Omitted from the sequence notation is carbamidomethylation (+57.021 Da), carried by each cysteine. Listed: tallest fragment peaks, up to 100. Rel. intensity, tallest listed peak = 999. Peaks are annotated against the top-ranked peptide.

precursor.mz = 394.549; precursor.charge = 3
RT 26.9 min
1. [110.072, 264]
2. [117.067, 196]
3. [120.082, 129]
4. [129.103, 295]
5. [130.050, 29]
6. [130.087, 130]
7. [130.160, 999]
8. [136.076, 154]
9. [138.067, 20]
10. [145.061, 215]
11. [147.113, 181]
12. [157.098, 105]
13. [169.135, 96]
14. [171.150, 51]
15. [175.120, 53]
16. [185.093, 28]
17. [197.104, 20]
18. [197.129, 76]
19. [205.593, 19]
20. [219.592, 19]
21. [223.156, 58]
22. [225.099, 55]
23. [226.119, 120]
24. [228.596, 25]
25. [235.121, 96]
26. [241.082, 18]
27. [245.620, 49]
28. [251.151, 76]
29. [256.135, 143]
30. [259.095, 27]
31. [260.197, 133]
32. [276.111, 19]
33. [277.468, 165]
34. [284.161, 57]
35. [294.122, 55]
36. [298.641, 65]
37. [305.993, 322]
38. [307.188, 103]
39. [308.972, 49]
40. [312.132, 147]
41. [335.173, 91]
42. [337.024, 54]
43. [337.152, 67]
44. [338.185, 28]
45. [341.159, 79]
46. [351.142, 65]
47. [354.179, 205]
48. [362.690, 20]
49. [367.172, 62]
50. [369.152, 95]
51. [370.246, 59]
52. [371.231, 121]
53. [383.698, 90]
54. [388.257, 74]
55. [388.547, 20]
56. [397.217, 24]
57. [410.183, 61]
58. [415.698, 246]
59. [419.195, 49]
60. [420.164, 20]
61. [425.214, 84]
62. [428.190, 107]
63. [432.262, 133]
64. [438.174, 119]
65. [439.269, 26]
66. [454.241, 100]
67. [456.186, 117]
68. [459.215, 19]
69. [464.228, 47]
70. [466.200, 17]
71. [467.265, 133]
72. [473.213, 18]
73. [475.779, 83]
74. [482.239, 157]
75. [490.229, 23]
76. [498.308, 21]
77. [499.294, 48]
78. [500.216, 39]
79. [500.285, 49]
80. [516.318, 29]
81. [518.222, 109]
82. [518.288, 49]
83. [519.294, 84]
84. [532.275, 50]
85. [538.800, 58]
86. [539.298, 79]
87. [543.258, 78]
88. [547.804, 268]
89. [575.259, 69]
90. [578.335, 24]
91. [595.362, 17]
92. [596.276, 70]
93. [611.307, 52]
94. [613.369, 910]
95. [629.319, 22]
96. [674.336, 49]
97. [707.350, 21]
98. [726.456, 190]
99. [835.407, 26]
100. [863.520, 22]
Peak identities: 147.113 (y1 +K), 260.197 (y2 +L), 388.257 (y3 +Q), 516.318 (y4 +Q), 613.369 (y5 +P), 307.188 (y5^2), 726.456 (y6 +L), 863.520 (y7 +H), 432.262 (y7^2), 475.779 (y8^2 +S), 519.294 (y9^2 +S), 547.804 (y10^2 +G), 145.061 (b2 +SG), 456.186 (b5 +SSH), 228.596 (b5^2), 129.103 (y1-18), 130.087 (y1-17), 370.246 (y3-18), 371.231 (y3-17), 498.308 (y4-18), 499.294 (y4-17), 467.265 (y8-17^2), 538.800 (y10-18^2), 438.174 (b5-18), 219.592 (b5-18^2), 117.067 (a2), 428.190 (a5), 388.547 (prec-18^3), 294.122 (int. SSH-18), 312.132 (int. SSH), 338.185 (int. SHL), 354.179 (int. PQQ), 369.152 (int. GSSH), 425.214 (int. SSHL), 110.072 (immonium H)
Peptide matches:
1. SGSSHLPQQLK (confidence 99%)
Theoretical neutral mass: 1180.6200 Da
Share of listed intensity explained: 48%
Bond coverage: 10 of 10
Protein: TLE family member 5 (TLE5, Q08117)
Location: 9-19
Protein's organism: Homo sapiens
Precursor neutral mass: 1180.625 Da
Residues the ladder does not order: none

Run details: Sample organism: Homo sapiens. Fragmentation by HCD.